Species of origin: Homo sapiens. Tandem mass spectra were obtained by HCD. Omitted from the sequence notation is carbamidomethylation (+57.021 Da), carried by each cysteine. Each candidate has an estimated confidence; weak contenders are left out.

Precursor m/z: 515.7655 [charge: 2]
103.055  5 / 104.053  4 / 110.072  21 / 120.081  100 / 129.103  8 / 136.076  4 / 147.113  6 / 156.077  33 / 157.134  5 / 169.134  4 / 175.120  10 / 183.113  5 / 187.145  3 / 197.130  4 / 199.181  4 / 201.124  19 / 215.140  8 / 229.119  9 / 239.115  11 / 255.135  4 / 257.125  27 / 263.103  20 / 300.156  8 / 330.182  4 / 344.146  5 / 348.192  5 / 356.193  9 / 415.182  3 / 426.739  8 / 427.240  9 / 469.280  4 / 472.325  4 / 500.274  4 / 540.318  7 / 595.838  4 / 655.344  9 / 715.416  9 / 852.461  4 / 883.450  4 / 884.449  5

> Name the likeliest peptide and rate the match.
FN[Deamidated]LDALVTH
P(correct): 99%

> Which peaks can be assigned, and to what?
110.072: imm. H
120.081: imm. F
156.077: y_1
183.113: internal VT-H2O
201.124: internal VT
229.119: internal N[Deamidated]L
239.115: y_2-H2O
257.125: y_2
263.103: b_2
300.156: internal LDA
344.146: internal N[Deamidated]LD
348.192: a_3
356.193: y_3
415.182: internal N[Deamidated]LDA
469.280: y_4
540.318: y_5
655.344: y_6
883.450: y_8

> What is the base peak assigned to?
Ion imm. F is the peak at m/z 120.081: the immonium ion of phenylalanine.